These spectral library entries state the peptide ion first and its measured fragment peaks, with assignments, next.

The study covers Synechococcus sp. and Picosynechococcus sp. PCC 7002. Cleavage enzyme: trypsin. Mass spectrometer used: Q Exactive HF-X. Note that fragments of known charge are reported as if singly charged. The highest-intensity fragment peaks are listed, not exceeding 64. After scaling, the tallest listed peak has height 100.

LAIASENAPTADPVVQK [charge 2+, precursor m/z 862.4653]
> [203.876, 9]
> [245.728, 7]
> [256.161, 24]
> [270.111, 10]
> [275.172, 16] y2
> [298.213, 28] b3
> [374.239, 15] y3
> [383.192, 12] internal ADPV
> [385.171, 16] internal PTAD
> [454.228, 8]
> [570.358, 95] y5
> [809.428, 11]
> [954.518, 100] y9
> [1025.552, 19] y10
> [1139.589, 27] y11
> [1268.616, 13]
> [1310.746, 9]
> [1355.678, 12] y13
> [1438.585, 8]
Estimated probability: 99%

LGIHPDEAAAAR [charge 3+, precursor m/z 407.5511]
> [200.140, 6]
> [200.184, 8]
> [201.123, 12]
> [204.134, 13]
> [209.982, 6]
> [210.000, 8]
> [210.445, 8]
> [211.107, 11]
> [213.086, 7]
> [215.138, 11]
> [224.103, 9]
> [226.154, 10]
> [228.134, 42]
> [233.130, 8]
> [233.164, 26]
> [242.078, 6]
> [242.113, 10]
> [243.108, 9]
> [244.165, 13]
> [246.156, 6] y2
> [251.150, 11]
> [254.146, 33]
> [272.171, 50]
> [290.161, 29]
> [299.138, 12]
> [300.155, 13]
> [308.171, 22] b6-H2O(2+)
> [310.175, 47]
> [314.223, 6]
> [317.193, 16] y3
> [319.161, 9]
> [320.160, 31]
> [343.234, 6]
> [371.234, 6]
> [388.230, 21] y4
> [389.216, 7]
> [398.724, 8]
> [400.266, 42]
> [417.212, 12] b8(2+)
> [421.250, 7] b4
> [459.266, 11] y5
> [460.239, 15]
> [469.225, 7] y9(2+)
> [472.250, 15]
> [473.238, 28]
> [488.246, 42] b10(2+)
> [513.353, 45]
> [531.238, 31]
> [552.278, 7]
> [570.300, 7] y6-H2O
> [572.303, 10]
> [573.324, 19]
> [587.287, 75]
> [599.354, 7]
> [626.432, 8]
> [627.436, 10]
> [629.328, 100]
> [644.321, 15]
> [700.364, 6]
> [703.335, 8] y7
> [726.379, 93]
> [762.380, 7] b7
> [800.388, 68] y8
> [802.375, 5]
Estimated probability: 99%